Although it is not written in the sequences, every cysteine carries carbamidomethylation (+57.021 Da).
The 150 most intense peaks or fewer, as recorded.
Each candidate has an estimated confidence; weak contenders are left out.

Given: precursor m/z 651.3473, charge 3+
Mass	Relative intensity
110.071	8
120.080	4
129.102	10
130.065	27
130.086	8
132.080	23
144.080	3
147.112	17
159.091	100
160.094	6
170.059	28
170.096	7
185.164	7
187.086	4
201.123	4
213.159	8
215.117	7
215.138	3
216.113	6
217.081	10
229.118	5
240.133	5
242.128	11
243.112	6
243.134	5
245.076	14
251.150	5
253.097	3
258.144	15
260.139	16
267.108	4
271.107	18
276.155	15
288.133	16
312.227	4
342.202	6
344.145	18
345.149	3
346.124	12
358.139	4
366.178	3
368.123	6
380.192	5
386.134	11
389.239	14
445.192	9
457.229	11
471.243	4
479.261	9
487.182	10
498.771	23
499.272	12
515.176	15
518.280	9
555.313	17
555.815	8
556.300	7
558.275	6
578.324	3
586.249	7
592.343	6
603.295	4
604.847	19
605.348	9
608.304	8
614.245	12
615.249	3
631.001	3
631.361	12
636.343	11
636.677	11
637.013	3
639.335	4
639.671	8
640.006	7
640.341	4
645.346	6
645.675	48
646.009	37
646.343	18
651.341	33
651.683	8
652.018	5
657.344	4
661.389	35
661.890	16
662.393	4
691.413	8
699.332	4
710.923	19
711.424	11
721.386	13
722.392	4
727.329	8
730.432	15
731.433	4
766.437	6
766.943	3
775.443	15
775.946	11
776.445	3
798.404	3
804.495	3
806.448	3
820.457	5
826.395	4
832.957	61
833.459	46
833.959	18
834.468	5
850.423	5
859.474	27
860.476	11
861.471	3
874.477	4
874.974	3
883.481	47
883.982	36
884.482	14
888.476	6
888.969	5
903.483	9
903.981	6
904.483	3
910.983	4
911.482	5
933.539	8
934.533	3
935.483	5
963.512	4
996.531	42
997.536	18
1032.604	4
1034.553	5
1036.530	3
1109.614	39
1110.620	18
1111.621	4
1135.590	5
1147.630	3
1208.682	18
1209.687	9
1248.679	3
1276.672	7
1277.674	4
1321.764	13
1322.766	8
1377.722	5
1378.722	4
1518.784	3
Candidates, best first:
1. WTDEVLVLHEVLEIEK	almost certain
Chemical formula: C90H142N20O28; Calculated mass: 1951.0302 Da; Explained intensity: 69%
Ions assigned: 147.112 is y1 | 276.155 is y2 | 389.239 is y3 | 518.280 is y4 | 631.361 is y5 | 730.432 is y6 | 859.474 is y7 | 996.531 is y8 | 498.771 is y8^2+ | 1109.614 is y9 | 555.313 is y9^2+ | 1208.682 is y10 | 604.847 is y10^2+ | 1321.764 is y11 | 661.389 is y11^2+ | 710.923 is y12^2+ | 775.443 is y13^2+ | 832.957 is y14^2+ | 883.481 is y15^2+ | 288.133 is b2 | 129.102 is y1-18 | 130.086 is y1-17 | 258.144 is y2-18 | 766.437 is y13-18^2+ | 874.477 is y15-18^2+ | 260.139 is a2 | 645.346 is prec-18^3+ | 645.675 is prec-17^3+ | 185.164 is int VL-28 | 201.123 is int EV-28 | 213.159 is int VL | 215.138 is int LE-28 | 217.081 is int TD | 229.118 is int EV | 243.134 is int LE | 245.076 is int DE | 251.150 is int LH | 267.108 is int HE | 312.227 is int VLV | 342.202 is int EVL | 344.145 is int DEV | 346.124 is int TDE | 366.178 is int HEV | 380.192 is int LHE | 445.192 is int TDEV | 457.229 is int DEVL | 471.243 is int EVLE | 479.261 is int VLHE | 110.071 is immonium H | 159.091 is immonium W | 160.094 is immonium W isotope | 345.149 is int DEV isotope | 499.272 is y8^2+ isotope | 555.815 is y9^2+ isotope | 605.348 is y10^2+ isotope | 646.009 is prec-17^3+ isotope | 646.343 is prec-17^3+ 2nd isotope | 661.890 is y11^2+ isotope | 662.393 is y11^2+ 2nd isotope | 711.424 is y12^2+ isotope | 731.433 is y6 isotope | 766.943 is y13-18^2+ isotope | 775.946 is y13^2+ isotope | 776.445 is y13^2+ 2nd isotope | 833.459 is y14^2+ isotope | 833.959 is y14^2+ 2nd isotope | 834.468 is y14^2+ 3rd isotope | 860.476 is y7 isotope | 874.974 is y15-18^2+ isotope | 883.982 is y15^2+ isotope | 884.482 is y15^2+ 2nd isotope | 997.536 is y8 isotope | 1110.620 is y9 isotope | 1111.621 is y9 2nd isotope | 1209.687 is y10 isotope | 1322.766 is y11 isotope

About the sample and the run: The sample material stems from Methanococcus maripaludis. Strep-tagged bait proteins purified on Strep-Tactin resin; bait-containing fractions combined and processed (some as gel bands); LC-MS/MS on Orbitrap Fusion Lumos. Sample details: material: Strep-Tactin affinity-purified protein complexes. Peptides were generated by digestion with trypsin. The data come from Orbitrap Fusion Lumos.